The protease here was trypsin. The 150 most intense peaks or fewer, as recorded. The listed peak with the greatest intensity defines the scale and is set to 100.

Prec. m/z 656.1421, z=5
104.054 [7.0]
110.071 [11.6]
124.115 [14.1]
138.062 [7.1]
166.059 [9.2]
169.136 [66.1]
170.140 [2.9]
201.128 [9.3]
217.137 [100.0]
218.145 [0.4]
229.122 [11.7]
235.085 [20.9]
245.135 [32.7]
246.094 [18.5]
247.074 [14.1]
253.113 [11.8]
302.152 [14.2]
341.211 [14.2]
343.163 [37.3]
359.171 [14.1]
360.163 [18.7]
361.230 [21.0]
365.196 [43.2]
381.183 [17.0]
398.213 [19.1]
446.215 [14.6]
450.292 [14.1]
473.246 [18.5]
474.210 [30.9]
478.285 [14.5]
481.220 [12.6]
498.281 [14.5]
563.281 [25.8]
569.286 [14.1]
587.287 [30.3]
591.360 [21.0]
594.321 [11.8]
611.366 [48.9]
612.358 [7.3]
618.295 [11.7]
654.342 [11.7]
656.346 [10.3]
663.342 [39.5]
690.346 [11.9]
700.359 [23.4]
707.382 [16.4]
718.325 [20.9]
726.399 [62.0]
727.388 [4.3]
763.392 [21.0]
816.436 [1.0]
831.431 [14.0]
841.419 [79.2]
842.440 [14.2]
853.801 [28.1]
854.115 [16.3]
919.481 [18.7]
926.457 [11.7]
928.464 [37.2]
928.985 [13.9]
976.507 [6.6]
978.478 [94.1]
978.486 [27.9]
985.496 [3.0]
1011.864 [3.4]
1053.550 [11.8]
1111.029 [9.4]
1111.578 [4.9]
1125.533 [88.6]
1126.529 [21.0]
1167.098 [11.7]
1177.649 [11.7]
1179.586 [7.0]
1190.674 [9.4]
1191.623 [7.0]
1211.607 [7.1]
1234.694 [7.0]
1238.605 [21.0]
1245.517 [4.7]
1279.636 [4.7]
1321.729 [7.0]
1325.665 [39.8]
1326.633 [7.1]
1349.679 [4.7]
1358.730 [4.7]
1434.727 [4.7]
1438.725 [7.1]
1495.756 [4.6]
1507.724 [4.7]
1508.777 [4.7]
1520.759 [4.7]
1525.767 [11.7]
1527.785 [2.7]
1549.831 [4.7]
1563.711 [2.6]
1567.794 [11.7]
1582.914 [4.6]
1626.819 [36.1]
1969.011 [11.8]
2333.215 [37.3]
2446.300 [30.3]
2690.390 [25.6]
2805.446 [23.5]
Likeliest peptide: LMGGLDMLILNHITQTSLSLFHDDIHSVR
Confidence in the match: 99%
Modified residues: none; Molecular formula: C144H234N40O43S2; Monoisotopic mass: 3275.6795 Da; Precursor error: -1.6 ppm; Intensity explained: 66%; Bonds covered: 22 of 28; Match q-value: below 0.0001; Observed mass: 3275.674 Da
Assigned peaks:
* 104.054 = imm(M)
* 110.071 = imm(H)
* 217.137 = a2
* 245.135 = b2
* 246.094 = internal MGG
* 247.074 = internal DM
* 302.152 = b3
* 343.163 = internal GGLD
* 359.171 = b4
* 360.163 = internal LDM
* 365.196 = internal LNH
* 473.246 = internal LDML
* 481.220 = y8-NH3²⁺
* 498.281 = y4
* 563.281 = y9²⁺
* 569.286 = b6-H2O
* 587.287 = b6
* 611.366 = y5
* 654.342 = y11-H2O²⁺
* 663.342 = y11²⁺
* 718.325 = b7
* 726.399 = y6
* 763.392 = y13²⁺
* 841.419 = y7
* 853.801 = y22³⁺
* 919.481 = y16-H2O²⁺
* 928.464 = y16²⁺
* 976.507 = b18²⁺
* 978.478 = y8
* 1053.550 = y18²⁺
* 1125.533 = y9
* 1126.529 = y9+i
* 1167.098 = y20²⁺
* 1238.605 = y10
* 1325.665 = y11
* 1438.725 = y12
* 1508.777 = y13-NH3
* 1525.767 = y13
* 1626.819 = y14
* 1969.011 = y17
* 2333.215 = y20
* 2446.300 = y21
* 2690.390 = y23
* 2805.446 = y24